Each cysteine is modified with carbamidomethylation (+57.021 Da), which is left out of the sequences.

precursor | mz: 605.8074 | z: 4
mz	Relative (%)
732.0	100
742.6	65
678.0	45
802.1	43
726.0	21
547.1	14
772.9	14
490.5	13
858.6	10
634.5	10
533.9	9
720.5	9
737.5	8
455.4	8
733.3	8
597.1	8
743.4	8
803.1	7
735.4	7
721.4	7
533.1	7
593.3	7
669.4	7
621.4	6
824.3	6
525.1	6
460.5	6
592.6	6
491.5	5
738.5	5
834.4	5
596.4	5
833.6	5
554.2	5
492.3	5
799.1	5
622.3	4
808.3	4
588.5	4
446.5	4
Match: NIIHGSDSLESAEREIN(deam)IFFK (0.90)
Modified residues: deamidation on N17 | Molecular formula: C107H166N28O36 | Mass error: -0.6 ppm | Explained intensity: 53% | Bond coverage: 8 of 20 | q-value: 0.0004 | From protein: Nucleoside diphosphate kinase (ndk, P31103)
Annotation:
  533.9 b10++
  547.1 b15+++
  634.5 y10++
  669.4 y5
  678.0 y11++
  720.5 b7-NH3
  732.0 y19+++
  737.5 b7
  742.6 y12++
  799.1 y13++
  824.3 b8

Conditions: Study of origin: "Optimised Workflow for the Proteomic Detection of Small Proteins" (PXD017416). The sample was prepared from Bacillus subtilis subsp. subtilis str. 168. Protease: trypsin. Fragmentation | CID. Expect fragment mass errors of up to 0.5 m/z.